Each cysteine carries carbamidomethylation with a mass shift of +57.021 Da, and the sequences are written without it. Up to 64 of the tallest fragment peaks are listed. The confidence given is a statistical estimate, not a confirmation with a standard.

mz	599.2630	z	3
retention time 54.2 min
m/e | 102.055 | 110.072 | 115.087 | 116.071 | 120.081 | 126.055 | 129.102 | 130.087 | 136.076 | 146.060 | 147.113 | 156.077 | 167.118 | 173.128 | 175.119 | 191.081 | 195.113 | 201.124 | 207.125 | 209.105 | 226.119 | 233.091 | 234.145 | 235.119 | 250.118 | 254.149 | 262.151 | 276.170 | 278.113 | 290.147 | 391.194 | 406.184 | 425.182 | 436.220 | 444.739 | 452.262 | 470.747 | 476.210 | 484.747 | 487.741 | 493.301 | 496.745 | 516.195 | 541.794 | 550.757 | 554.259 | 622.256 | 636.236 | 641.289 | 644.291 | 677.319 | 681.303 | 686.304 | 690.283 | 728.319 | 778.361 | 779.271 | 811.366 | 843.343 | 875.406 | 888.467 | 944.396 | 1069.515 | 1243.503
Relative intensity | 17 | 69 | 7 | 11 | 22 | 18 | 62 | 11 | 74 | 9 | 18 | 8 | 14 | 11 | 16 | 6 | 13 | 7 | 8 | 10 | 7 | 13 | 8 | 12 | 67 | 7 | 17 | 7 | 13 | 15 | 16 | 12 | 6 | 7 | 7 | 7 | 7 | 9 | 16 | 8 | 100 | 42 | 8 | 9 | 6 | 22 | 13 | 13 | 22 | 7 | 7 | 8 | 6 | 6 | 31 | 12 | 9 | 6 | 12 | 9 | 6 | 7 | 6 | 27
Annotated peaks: 175.119 is y1, 262.151 is y2, 391.194 is y3, 554.259 is y4, 641.289 is y5, 728.319 is y6, 843.343 is y7, 944.396 is y8, 1243.503 is y11, 622.256 is y11++, 686.304 is y12++, 278.113 is b2, 425.182 is b3, 250.118 is a2, 516.195 is internal-PSDTD, 102.055 is imm(E), 120.081 is imm(F), 136.076 is imm(Y)
Peptide candidates:
* NYFKPSDTDSSYESR: 0.99
Calculated monoisotopic mass: 1794.7697 Da
Explained intensity: 37%
Backbone bonds with an ion: 11 of 14
Residues the ladder does not order: N1-Y2, P5-D7

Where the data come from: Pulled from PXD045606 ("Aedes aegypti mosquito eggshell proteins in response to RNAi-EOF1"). The sample originates from Aedes aegypti aegypti. The protein sample was treated with trypsin for digestion. The instrument in this experiment was Q Exactive Plus.